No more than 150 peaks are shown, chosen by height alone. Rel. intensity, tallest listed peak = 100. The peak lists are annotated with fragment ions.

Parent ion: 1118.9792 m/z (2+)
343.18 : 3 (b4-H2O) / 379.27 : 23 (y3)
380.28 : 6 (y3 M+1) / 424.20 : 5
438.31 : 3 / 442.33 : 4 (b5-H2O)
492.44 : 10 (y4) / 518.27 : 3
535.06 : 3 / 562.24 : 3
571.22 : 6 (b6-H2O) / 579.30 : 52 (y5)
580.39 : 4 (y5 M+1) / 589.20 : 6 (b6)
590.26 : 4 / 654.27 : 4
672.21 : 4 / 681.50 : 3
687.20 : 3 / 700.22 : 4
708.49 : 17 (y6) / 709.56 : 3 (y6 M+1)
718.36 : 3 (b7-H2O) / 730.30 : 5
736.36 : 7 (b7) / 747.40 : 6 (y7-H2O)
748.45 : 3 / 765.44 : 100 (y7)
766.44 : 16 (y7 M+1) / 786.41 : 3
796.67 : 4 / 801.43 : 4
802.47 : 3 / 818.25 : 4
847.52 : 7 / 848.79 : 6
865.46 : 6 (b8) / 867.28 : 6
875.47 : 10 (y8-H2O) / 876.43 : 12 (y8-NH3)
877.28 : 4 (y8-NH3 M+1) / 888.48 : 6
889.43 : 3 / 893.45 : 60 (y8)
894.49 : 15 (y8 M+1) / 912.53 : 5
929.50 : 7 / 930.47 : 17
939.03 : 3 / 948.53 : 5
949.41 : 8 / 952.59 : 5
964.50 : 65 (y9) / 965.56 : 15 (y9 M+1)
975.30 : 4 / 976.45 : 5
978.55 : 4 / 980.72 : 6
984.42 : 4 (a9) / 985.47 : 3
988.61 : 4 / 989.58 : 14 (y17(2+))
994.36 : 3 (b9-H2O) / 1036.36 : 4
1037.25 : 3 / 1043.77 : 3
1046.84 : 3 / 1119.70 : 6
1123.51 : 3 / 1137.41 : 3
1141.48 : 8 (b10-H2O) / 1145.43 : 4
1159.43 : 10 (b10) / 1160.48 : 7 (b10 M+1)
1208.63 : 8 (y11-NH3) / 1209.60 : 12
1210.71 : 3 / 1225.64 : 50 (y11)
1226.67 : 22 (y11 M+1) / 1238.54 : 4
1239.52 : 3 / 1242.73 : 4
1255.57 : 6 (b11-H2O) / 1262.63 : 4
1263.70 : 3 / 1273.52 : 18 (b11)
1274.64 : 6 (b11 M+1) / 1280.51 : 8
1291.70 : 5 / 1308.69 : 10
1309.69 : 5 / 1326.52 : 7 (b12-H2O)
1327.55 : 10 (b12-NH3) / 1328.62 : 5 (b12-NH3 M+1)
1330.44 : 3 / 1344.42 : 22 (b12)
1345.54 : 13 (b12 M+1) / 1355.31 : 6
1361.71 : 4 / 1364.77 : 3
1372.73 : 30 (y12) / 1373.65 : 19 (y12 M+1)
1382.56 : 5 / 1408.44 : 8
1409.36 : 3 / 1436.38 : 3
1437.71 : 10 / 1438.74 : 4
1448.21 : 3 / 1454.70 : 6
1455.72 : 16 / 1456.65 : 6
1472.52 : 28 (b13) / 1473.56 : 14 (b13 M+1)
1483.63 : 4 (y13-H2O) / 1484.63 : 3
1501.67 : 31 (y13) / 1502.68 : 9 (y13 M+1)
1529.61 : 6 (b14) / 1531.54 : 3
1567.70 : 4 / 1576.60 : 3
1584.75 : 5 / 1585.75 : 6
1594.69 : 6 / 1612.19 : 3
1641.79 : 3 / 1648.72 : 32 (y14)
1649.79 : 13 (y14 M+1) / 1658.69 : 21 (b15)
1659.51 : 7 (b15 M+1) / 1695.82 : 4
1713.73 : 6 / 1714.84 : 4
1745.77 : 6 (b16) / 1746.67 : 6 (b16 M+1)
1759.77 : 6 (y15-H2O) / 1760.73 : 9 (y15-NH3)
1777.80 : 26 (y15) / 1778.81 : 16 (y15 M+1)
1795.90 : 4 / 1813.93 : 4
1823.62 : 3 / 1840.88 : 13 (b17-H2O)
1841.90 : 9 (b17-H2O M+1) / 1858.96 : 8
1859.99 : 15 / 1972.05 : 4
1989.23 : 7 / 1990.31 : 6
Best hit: SGDTVEM(ox)EM(ox)FNAQGESIFGR 0.99
PTMs: oxidation on M7 and oxidation on M9 | Molecular formula: C92H141N25O36S2 | Precursor mass error: +1.2 ppm | Intensity explained: 69% | Bond coverage: 14 of 19 | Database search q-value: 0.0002 | Protein match: Fumarylacetoacetate hydrolase family protein (Bd0294, Q6MR07) | Location: 299-318 | Taxon: Bdellovibrio bacteriovorus | Neutral mass: 2235.944 Da | Stretches of unproven order: S1-D3, T4-V5, F18-R20

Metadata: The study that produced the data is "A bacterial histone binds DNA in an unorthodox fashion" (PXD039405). The study tests whether the histone-fold protein Bd0055 is an abundant chromatin component in the predatory bacterium Bdellovibrio bacteriovorus. Label-free proteomics was done on whole cell extracts of attack-phase cells and on sucrose-gradient fractions (soluble top fraction versus nucleoid fraction) to measure protein abundance and nucleoid enrichment. This deposit holds whole cell extract runs and top-fraction runs, each in duplicate. Conditions of this sample: organism: Bdellovibrio bacteriovorus; material: cells; extract: sucrose gradient top fraction (soluble cytosolic proteins); method: LTQ Orbitrap Velos, CID, 120 min stepped gradient. Protein digestion was performed with trypsin. Frag. method: CID. Expect fragment mass errors of up to 0.5 m/z.